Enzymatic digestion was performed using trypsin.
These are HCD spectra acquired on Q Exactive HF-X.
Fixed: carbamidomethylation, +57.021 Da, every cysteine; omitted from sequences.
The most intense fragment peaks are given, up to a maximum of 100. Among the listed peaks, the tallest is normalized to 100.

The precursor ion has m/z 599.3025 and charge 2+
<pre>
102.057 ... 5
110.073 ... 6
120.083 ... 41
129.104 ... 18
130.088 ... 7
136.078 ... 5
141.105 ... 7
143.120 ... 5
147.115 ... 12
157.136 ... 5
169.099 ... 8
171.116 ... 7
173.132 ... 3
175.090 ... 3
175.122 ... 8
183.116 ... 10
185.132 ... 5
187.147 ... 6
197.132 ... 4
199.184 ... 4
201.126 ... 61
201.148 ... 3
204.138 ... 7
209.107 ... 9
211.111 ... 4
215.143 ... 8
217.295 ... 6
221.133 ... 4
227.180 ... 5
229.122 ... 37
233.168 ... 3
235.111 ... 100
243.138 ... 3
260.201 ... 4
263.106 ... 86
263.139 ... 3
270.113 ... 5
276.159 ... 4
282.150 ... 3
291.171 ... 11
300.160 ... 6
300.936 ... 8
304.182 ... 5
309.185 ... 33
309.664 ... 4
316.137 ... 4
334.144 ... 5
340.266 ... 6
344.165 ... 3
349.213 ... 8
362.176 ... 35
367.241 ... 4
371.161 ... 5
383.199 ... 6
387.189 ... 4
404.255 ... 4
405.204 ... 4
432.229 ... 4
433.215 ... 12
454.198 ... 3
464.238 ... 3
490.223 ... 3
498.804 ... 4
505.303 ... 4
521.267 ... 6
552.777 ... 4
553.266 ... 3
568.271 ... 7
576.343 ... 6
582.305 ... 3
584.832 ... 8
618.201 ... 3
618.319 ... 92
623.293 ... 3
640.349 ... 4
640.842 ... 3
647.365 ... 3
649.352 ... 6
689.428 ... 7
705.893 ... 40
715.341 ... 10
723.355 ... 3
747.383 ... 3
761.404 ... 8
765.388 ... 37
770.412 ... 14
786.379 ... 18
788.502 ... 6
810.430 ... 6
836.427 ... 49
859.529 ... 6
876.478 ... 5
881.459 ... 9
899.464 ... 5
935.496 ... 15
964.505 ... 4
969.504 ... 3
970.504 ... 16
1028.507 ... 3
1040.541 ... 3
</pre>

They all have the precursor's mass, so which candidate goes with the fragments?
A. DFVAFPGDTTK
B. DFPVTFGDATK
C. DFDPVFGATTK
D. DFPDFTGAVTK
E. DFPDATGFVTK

Candidate A. b and y ions with a match: 12 for A, 3 for B, 4 for C, 4 for D and 4 for E.

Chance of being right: 0.99
Matched peaks: [(147.115, "y1"), (349.213, "y3"), (464.238, "y4"), (521.267, "y5"), (618.319, "y6"), (309.664, "y6++"), (765.388, "y7"), (383.199, "y7++"), (836.427, "y8"), (935.496, "y9"), (263.106, "b2"), (362.176, "b3"), (433.215, "b4"), (129.104, "y1-H2O"), (130.088, "y1-NH3"), (747.383, "y7-H2O"), (344.165, "b3-H2O"), (235.111, "a2"), (143.120, "int. VA-CO"), (171.116, "int. VA"), (270.113, "int. PGD"), (371.161, "int. PGDT"), (120.083, "immonium F")]
Further peaks fit a co-eluting peptide: EVALAFYEEK (2+, m/z 599.81): b2 229.122, y2 276.159, b3 300.160, y3 405.204, y4 568.271, y5 715.341, y6 786.379, y7 899.464, y8 970.504